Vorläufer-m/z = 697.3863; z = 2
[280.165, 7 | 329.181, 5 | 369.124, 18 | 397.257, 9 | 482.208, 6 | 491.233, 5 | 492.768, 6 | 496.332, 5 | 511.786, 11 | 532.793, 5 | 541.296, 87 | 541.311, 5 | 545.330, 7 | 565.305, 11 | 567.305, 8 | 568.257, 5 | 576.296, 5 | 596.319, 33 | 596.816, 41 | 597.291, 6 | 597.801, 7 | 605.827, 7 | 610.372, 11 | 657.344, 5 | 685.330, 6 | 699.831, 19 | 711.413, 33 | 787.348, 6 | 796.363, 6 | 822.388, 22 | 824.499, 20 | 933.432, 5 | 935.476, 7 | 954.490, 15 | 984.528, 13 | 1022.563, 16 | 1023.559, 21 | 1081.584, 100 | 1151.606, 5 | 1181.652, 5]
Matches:
1) ALQPC(cam)ITNVHIK (99%)
PTMs: carbamidomethylation on C5; Precursor error: +2.4 ppm
Marked peaks:
y3	397.257
y4	496.332
y5	610.372
y6	711.413
y7	824.499
y8	984.528
y8²⁺	492.768
y9	1081.584
y9²⁺	541.296
y10-H2O²⁺	596.319
y10-NH3²⁺	596.816
ITN internal	329.181
PC(cam)ITNV internal	685.330

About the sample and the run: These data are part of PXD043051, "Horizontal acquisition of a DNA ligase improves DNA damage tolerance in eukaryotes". Sample source (organism): Adineta vaga. Sample details: material: whole animal soluble protein extract. Proteins were digested with trypsin. Acquisition instrument: timsTOF Pro.